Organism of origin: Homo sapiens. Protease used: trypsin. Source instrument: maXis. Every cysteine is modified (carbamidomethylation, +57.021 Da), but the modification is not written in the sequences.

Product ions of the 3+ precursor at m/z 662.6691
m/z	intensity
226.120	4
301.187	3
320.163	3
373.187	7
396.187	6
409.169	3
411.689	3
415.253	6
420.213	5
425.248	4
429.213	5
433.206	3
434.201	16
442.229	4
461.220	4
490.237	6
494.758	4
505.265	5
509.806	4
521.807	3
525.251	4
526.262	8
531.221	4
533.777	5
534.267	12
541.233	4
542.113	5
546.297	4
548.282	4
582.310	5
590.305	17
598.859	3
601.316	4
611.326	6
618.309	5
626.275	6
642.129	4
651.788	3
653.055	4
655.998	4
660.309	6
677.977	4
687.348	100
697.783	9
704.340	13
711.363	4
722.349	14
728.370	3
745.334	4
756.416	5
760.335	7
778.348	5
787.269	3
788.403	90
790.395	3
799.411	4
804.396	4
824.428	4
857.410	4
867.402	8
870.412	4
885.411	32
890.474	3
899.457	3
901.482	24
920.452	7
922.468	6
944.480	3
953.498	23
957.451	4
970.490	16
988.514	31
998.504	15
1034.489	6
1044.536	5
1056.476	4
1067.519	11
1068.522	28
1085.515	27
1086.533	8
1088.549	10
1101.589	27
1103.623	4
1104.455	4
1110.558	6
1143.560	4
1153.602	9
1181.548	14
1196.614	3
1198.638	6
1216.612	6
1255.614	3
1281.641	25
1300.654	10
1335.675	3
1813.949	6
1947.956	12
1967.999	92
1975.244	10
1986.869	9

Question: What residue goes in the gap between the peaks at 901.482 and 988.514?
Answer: The gap equals 87.032 and corresponds to serine (S), which has a residue mass of 87.032.

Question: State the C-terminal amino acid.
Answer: Lysine, K.

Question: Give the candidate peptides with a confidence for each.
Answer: NKYAASSYLSLTPEQWK (confidence 99%)

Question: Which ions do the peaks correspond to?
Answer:
| m/z | ion |
|---|---|
| 226.120 | b2-NH3 |
| 415.253 | int. LSLT |
| 434.201 | b8-H2O++ |
| 442.229 | y7-H2O++ |
| 494.758 | y8++ |
| 534.267 | b10-H2O++ |
| 548.282 | b5 |
| 590.305 | y4 |
| 687.348 | y5 |
| 704.340 | b7-H2O |
| 711.363 | y12-NH3++ |
| 722.349 | b7 |
| 788.403 | y6 |
| 867.402 | b8-H2O |
| 885.411 | b8 |
| 901.482 | y7 |
| 920.452 | b16++ |
| 970.490 | y8-H2O |
| 988.514 | y8 |
| 998.504 | b9 |
| 1067.519 | b10-H2O |
| 1085.515 | b10 |
| 1101.589 | y9 |
| 1281.641 | b12-H2O |

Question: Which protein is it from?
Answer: Immunoglobulin lambda-1 light chain (P0DOX8), residues 174 to 190 (other genes whose proteins hold it: 6).

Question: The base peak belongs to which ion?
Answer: At m/z 687.348 the ion is y5, which denotes the last 5 residues (PEQWK), charge 1+.

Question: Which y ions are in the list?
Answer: y4, y5, y6, y7, y8 and y9.